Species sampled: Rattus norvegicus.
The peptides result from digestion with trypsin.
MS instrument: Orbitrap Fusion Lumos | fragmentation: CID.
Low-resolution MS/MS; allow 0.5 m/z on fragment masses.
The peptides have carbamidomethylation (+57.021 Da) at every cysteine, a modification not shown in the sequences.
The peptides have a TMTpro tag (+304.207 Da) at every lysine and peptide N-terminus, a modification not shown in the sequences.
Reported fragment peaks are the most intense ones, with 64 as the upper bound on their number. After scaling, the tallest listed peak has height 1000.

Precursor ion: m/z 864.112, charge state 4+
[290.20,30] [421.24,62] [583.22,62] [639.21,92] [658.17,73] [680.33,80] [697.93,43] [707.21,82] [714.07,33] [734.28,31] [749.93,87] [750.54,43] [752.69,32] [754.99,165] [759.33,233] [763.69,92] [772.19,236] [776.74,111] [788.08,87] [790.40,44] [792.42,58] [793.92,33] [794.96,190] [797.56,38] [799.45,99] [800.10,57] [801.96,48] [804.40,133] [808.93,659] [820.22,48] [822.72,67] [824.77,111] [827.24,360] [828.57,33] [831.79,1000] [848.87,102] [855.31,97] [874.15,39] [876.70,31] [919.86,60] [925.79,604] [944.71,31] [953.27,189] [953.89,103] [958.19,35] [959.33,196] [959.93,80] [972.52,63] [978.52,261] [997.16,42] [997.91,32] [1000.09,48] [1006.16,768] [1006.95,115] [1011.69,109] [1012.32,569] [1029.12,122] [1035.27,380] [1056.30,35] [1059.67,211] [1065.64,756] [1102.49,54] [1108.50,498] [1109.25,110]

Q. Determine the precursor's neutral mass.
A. It comes to 3452.419 Da, via (m/z − 1.00728) × 4.

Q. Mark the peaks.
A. 421.24 [y3 +CEL], 680.33 [y6 +TGT], 714.07 [b9++], 793.92 [b10++ +C], 958.19 [b13++ +CPA], 639.21 [b13+++], 707.21 [b15+++ +GF], 749.93 [b16+++ +Q], 848.87 [b18+++ +CH], 959.33 [b21+++ +TET], 1108.50 [b25+++]

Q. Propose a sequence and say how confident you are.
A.
  AVCCEDHIHCCPAGFQCHTETGTCEL: 0.98

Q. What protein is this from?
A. Progranulin (Grn, P23785), residues 309 to 334.

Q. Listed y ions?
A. y3 and y6.

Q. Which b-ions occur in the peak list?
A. b9, b10, b13, b15, b16, b18, b21 and b25.

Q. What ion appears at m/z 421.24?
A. m/z 421.24 corresponds to y3, i.e. the last 3 residues (CEL), charge 1+.